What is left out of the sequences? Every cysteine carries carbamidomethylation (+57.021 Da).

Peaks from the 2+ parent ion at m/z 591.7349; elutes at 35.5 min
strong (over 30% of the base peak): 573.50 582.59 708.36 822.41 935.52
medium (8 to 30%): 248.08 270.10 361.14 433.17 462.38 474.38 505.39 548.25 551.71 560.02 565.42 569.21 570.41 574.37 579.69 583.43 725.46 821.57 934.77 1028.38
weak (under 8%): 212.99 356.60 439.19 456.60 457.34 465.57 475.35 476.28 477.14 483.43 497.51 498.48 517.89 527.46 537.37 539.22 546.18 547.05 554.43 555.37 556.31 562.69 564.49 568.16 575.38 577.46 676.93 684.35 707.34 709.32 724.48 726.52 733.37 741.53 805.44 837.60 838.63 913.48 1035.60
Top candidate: SCLNDCYDK[Label:13C(6)15N(2)]
Probability: 0.99
Elemental formula: C40[13C]6H71N11[15N]2O19S2; Monoisotopic mass: 1181.4573 Da; Mass error: -1.7 ppm; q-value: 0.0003; Protein match: 6-phosphogluconate dehydrogenase, decarboxylating (NWMN_2201, A0A0H3KID5)
Peak labels: 248.08 is b2+ | 270.10 is y2+ | 361.14 is b3+ | 433.17 is y3+ | 457.34 is b4-H2O+ | 548.25 is y8++ | 582.59 is p-H2O++ | 708.36 is y5+ | 709.32 is y5+ 13C | 733.37 is b6-NH3+ | 822.41 is y6+ | 913.48 is b7+ | 935.52 is y7+ | 1028.38 is b8+

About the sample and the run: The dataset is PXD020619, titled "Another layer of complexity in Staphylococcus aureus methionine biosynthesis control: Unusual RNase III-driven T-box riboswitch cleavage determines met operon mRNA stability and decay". Species sampled: Staphylococcus aureus subsp. aureus str. Newman. Cleaved with trypsin. Fragmentation used: CID. Fragment m/z values are accurate only to about 0.5.